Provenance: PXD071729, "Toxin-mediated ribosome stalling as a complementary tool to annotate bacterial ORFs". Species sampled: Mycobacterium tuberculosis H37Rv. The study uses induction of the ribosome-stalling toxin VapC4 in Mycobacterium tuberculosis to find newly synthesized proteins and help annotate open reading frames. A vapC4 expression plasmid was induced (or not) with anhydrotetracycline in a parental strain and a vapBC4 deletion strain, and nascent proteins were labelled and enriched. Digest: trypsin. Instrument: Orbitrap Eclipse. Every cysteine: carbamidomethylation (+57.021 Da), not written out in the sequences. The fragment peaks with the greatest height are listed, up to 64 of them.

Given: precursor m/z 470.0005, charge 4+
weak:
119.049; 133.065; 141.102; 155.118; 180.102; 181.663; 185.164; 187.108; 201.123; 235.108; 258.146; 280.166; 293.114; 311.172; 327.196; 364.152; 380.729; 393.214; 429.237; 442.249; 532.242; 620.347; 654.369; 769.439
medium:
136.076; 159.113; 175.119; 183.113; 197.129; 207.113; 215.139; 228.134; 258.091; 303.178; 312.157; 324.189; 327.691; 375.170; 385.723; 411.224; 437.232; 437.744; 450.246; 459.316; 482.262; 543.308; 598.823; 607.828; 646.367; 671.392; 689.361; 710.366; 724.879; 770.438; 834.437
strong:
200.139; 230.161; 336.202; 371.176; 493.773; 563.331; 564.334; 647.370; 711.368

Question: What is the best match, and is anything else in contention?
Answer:
* EISVAYEVLSDPDKRR (confidence 99%)

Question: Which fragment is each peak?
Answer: 336.202 = y5++, 493.773 = y8++, 230.161 = y3++, 437.232 = y7++, 136.076 = immonium Y, 543.308 = y9++, 607.828 = y10++, 175.119 = y1, 724.879 = y12++, 598.823 = y10-H2O++, 215.139 = a2, 312.157 = b3-H2O, 411.224 = b4-H2O, 482.262 = b5-H2O, 327.691 = y5-NH3++, 459.316 = y3, 671.392 = y5, 689.361 = y11++, 327.196 = y5-H2O++, 429.237 = b4, 364.152 = AYE internal, 654.369 = y5-NH3, 258.146 = SVA internal
Probable second peptide in the scan: NLM[Oxidation]LFAGR [z=2] - 228.134 = b2, 303.178 = y3, 375.170 = b3, 450.246 = y4, 563.331 = y5, 710.366 = y6